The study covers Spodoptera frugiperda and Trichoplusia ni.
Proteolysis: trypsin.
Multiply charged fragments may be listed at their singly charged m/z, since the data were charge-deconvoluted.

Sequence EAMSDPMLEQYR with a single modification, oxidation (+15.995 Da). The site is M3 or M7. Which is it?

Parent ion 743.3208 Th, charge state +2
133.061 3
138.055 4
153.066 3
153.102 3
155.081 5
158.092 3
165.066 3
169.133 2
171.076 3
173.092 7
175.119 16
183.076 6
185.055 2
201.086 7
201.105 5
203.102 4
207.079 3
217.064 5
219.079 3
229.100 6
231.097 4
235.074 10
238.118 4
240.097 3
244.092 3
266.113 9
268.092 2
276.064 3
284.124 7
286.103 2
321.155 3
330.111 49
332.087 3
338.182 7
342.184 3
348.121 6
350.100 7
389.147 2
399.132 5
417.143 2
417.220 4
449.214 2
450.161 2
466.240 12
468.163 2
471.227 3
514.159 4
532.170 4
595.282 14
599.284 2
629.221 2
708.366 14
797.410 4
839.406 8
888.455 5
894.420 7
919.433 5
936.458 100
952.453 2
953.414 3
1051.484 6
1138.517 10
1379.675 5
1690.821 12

The peptide is EAM(ox)SDPMLEQYR; the site is M3. Modification at M3 explains y6+ at 839.406, y7+ at 936.458 and y9+ at 1138.517; modification at M7 does not.

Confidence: 99%
Explained peaks: 936.458: y7+, 330.111: b3-H2O+, 175.119: y1+, 708.366: y5+, 595.282: y4+, 466.240: y3+, 1138.517: y9+, 235.074: M(ox)S internal, 839.406: y6+, 350.100: M(ox)SD internal, 284.124: b3-CH4SO+, 201.086: b2+, 173.092: a2+, 338.182: y2+, 183.076: b2-H2O+, 229.100: PM internal, 348.121: b3+, 1051.484: y8+, 919.433: y7-NH3+, 201.105: PM-CO internal, 217.064: M(ox)S-H2O internal, 532.170: b5-H2O+, 471.227: PMLE internal, 158.092: y1-NH3+, 342.184: PML internal, 321.155: y2-NH3+, 207.079: M(ox)S-CO internal, 219.079: AM(ox) internal, 629.221: b6-H2O+, 599.284: PMLEQ internal, 449.214: y3-NH3+, 417.143: b4-H2O+